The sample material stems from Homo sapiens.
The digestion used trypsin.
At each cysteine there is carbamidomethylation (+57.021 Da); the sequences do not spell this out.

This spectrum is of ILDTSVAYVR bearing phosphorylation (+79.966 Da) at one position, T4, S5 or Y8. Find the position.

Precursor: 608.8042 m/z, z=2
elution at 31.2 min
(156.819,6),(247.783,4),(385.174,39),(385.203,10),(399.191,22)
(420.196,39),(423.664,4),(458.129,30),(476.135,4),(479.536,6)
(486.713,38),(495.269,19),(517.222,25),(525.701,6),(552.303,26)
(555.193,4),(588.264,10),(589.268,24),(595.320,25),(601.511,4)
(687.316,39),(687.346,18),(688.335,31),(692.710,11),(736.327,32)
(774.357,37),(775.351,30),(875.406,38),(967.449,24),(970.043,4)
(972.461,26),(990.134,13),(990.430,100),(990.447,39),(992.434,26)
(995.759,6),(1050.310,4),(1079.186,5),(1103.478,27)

Y8 is the modified position, so the peptide reads ILDTSVAY(ph)VR. There is a fit between y3 at 517.222, y4 at 588.264 and y5 at 687.316 and Y8, and none between y3 at 517.222, y4 at 588.264 and y5 at 687.316 and S5. The ion evidence from y3 at 517.222, y5 at 687.316 and y6 at 774.357 matches a modified Y8 and not a modification on T4.

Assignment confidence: 99%
Peak assignments:
517.222  y3
588.264  y4
687.316  y5
774.357  y6
875.406  y7
990.430  y8
486.713  y8-H2O^2+